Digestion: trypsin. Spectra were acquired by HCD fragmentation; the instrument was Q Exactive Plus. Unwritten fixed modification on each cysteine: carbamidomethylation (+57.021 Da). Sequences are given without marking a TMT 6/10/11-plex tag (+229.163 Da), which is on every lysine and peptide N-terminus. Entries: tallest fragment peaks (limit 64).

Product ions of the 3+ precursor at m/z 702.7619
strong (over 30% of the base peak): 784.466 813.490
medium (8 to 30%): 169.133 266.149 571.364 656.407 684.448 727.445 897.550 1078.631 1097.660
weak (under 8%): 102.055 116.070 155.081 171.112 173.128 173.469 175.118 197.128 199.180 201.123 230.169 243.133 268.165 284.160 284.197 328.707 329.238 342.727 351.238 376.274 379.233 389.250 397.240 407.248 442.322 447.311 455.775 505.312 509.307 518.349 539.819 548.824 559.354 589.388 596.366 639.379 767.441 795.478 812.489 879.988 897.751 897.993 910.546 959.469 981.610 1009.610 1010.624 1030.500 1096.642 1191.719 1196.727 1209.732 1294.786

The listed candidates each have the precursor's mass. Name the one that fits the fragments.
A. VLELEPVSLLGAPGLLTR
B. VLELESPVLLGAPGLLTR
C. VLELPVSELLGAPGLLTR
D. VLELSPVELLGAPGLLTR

A (VLELEPVSLLGAPGLLTR).

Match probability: 99%
Fragment assignments: E immonium at 102.055, int PG at 155.081, int PV-CO at 169.133, int LG at 171.112, int SL-CO at 173.128, y1 at 175.118, int PV at 197.128, int SL at 201.123, intact tag at 230.169, int LE at 243.133, int PVS-H2O at 266.149, int PGL at 268.165, int PVS at 284.160, int LLG at 284.197, y6++ at 328.707, b1 at 329.238, y3 at 389.250, b2 at 442.322, y5 at 559.354, b3 at 571.364, y6-NH3 at 639.379, y6 at 656.407, b4 at 684.448, y7 at 727.445, y8-NH3 at 767.441, y8 at 784.466, b5-H2O at 795.478, b5 at 813.490, y9 at 897.550, b6 at 910.546, a7 at 981.610, b7 at 1009.610, y10 at 1010.624, b8-H2O at 1078.631, b8 at 1096.642, y11 at 1097.660, b9-H2O at 1191.719, y12 at 1196.727, b9 at 1209.732